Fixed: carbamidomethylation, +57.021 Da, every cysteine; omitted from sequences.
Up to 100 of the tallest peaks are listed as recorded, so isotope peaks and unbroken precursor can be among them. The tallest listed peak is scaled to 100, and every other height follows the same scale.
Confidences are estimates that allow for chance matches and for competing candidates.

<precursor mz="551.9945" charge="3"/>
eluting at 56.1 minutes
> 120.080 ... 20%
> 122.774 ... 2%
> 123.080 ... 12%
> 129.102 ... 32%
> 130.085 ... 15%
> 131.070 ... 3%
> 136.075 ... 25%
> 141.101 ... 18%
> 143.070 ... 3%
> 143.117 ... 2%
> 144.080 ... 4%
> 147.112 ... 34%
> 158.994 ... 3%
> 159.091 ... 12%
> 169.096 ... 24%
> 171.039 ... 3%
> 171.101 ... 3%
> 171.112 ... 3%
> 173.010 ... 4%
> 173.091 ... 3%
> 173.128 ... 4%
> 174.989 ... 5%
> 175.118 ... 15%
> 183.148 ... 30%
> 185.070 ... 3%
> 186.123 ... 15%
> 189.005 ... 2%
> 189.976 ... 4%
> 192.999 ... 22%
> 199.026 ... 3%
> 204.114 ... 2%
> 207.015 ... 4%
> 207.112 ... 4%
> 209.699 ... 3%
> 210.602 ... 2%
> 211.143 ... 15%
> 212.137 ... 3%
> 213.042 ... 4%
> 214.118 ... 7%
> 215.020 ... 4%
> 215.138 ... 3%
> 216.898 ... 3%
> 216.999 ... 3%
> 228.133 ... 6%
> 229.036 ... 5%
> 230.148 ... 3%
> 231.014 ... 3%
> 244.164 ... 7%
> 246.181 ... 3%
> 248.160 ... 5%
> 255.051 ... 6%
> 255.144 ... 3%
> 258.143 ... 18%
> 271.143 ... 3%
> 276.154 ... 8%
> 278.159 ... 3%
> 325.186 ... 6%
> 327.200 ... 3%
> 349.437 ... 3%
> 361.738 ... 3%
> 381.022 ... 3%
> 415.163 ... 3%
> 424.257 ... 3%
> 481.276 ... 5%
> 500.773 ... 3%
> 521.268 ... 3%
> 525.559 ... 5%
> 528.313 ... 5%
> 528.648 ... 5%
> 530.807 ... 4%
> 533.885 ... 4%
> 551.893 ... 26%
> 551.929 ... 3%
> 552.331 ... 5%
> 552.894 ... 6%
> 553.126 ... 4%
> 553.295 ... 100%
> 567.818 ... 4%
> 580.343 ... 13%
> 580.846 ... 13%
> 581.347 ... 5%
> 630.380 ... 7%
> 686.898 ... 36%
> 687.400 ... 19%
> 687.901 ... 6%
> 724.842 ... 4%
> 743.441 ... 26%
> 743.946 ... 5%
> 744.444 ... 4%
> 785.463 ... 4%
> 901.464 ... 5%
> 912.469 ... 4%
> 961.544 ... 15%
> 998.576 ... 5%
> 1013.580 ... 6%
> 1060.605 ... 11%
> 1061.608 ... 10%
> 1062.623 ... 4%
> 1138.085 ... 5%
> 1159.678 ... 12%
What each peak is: 147.11 y1 +K, 276.15 y2 +E, 961.54 y8, 481.28 y8++, 1060.61 y9 +V, 530.81 y9++, 1159.68 y10 +V, 580.34 y10++, 686.90 y12++ +NV, 743.44 y13++ +I, 528.31 y14+++ +P, 169.10 b2 +AP, 129.10 y1-H2O, 130.09 y1-NH3, 258.14 y2-H2O, 141.10 a2, 325.19 int. PIN, 327.20 int. INV, 424.26 int. PINV, 136.08 Imm-Y, 528.65 y14+++ M+1, 580.85 y10++ M+1, 581.35 y10++ M+2, 687.40 y12++ M+1, 687.90 y12++ M+2, 743.95 y13++ M+1, 744.44 y13++ M+2, 1061.61 y9 M+1
Best candidate: APINVVVGRPIYVEK
Chance of being right: 0.99
Modifications: none
Chemical formula: C77H128N20O20
Precursor error: +0.2 ppm
Explained intensity: 43%
Cleavages seen: 8 of 14
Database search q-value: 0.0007
Measured neutral mass: 1652.962 Da

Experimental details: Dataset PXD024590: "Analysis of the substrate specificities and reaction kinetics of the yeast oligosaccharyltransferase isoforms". Origin (species): Saccharomyces cerevisiae. Experimental condition: strain: BY4742 derivative; material: purified oligosaccharyltransferase complex; genotype: OST3 complex only (ost6 deletion, OST3 overexpression, OST4-1D4 tag); extract: tryptic peptides, EndoH deglycosylated. The digesting enzyme was trypsin. Instrument and fragmentation method: Q Exactive, HCD.